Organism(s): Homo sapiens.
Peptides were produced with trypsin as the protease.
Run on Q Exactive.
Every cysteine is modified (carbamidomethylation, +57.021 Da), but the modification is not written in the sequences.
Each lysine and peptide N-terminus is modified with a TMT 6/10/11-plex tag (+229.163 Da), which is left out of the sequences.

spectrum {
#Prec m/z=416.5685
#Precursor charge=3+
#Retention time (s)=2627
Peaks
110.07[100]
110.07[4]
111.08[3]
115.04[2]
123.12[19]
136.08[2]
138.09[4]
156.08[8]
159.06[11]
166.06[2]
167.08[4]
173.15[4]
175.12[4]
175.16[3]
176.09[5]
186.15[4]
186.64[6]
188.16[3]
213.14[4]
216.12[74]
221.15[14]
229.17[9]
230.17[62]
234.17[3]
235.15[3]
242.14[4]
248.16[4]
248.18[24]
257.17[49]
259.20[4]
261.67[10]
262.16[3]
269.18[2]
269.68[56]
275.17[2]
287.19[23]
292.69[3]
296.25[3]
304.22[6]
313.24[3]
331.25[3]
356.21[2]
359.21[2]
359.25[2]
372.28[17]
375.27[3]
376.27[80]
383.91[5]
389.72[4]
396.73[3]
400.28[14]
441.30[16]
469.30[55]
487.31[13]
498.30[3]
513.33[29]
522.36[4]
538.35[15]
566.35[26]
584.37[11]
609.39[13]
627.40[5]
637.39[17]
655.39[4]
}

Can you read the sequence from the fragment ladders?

The precursor's neutral mass is 1246.684 Da, given m/z 416.5685 and charge 3+.

Take water plus a proton (19.018) as the start and read the y series from the C-terminus:
y1 376.27: +357.25 = K(+229.16)
y2 513.33: +137.06 = H
y3 584.37: +71.04 = A
Whole peptide (MH+) minus the last y ion: 663.32 = a gap, left open

b ions read from the N-terminal end; the starting point is a proton (1.007):
b1 287.19: +286.18 = G with the terminal +229.16
b2 400.28: +113.09 = L/I

From b 400.28, y 584.37 and the neutral mass: 264.05 = a gap, left open

So far the sequence reads GL[gap 264.05]AHK, with masses in place of the unread parts. L is written for L/I.

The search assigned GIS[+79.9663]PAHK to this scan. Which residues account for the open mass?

264.05: S[+79.9663]P, 264.051 by calculation
Its calculated mass is 1246.684 Da, and the precursor gives 1246.684.

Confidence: 0.99
Fragment ions: y1 at 376.27; y2 at 513.33; y2++ at 257.17; y3 at 584.37; y3++ at 292.69; b1 at 287.19; b2 at 400.28; y1-NH3 at 359.25; b3-H3PO4 at 469.30; b4-H3PO4 at 566.35; b5-H3PO4 at 637.39; a1 at 259.20; a2 at 372.28; precursor-H3PO4+++ at 383.91; imm. H at 110.07; whole tag at 230.17